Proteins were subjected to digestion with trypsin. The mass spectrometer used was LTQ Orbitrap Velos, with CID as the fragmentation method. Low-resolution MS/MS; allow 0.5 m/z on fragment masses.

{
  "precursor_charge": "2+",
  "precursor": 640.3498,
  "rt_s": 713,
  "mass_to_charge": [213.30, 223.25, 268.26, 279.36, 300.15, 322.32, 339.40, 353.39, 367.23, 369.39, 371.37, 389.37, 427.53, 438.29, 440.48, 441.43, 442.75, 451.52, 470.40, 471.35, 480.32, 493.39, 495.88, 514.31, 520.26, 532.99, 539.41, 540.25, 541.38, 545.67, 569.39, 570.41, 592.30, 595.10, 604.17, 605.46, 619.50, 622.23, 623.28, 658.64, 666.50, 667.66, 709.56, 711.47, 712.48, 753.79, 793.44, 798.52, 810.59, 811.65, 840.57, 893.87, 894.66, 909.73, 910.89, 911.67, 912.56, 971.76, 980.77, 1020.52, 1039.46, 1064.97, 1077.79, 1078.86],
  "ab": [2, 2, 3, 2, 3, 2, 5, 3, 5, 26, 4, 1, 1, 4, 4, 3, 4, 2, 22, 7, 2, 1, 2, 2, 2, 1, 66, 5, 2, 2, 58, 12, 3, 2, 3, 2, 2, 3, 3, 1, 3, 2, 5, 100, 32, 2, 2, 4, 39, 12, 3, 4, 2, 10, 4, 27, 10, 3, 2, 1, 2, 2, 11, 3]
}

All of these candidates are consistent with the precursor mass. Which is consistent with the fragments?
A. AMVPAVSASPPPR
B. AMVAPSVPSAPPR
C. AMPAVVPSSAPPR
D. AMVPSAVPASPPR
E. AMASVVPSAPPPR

Option C: AMPAVVPSSAPPR. Compare the matched b and y ions: 9 for A, 9 for B, 16 for C, 6 for D and 4 for E.

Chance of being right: 0.99
Peak labels:
711.47  y7
539.41  y11(2+)
569.39  b6
810.59  y8
712.48  y7+i
911.67  b10
369.39  y3
470.40  b5
811.65  y8+i
570.41  b6+i
1077.79  y11
909.73  y9
912.56  b10+i
471.35  b5+i
910.89  y9+i
440.48  y4
371.37  b4
1078.86  y11+i
353.39  b4-H2O
840.57  b9
666.50  b7